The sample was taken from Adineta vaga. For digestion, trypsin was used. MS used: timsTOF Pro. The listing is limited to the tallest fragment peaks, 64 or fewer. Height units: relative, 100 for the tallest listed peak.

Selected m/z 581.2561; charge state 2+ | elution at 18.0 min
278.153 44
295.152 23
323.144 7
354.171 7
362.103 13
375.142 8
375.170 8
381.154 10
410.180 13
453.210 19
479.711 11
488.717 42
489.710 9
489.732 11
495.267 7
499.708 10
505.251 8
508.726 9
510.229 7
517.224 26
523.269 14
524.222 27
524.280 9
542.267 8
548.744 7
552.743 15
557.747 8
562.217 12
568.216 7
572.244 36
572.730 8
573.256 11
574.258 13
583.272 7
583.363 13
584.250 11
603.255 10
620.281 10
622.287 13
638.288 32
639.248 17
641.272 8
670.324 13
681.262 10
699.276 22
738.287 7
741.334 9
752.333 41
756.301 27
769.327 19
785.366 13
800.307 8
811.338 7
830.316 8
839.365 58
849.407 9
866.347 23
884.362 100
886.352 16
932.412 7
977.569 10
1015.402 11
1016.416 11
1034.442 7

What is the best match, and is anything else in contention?
  GAGHSLDMDMK [almost certain]

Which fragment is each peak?
884.36 -> b9+, 839.37 -> y7+, 278.15 -> y2+, 488.72 -> y8++, 752.33 -> y6+, 572.24 -> prec-H2O++, 638.29 -> b7+, 524.22 -> y4+, 517.22 -> y9++, 866.35 -> b9-H2O+, 295.15 -> a4+, 453.21 -> internal HSLD, 769.33 -> b8+, 639.25 -> y5+, 552.74 -> y10++, 523.27 -> b6+, 410.18 -> b5+, 362.10 -> internal DMD, 479.71 -> y8-H2O++, 1016.42 -> y9-NH3+, 1015.40 -> b10+, 620.28 -> b7-H2O+, 741.33 -> a8+, 505.25 -> b6-H2O+, 375.17 -> y3-H2O+, 323.14 -> b4+, 495.27 -> a6+

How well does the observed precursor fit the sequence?
We calculate m/z 581.2550, so the error is +1.9 ppm.

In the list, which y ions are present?
y2, y4, y5, y6, y7, y8, y9 and y10.

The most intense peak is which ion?
That peak, m/z 884.362, is b9+: the first 9 residues (GAGHSLDMD), charge 1+.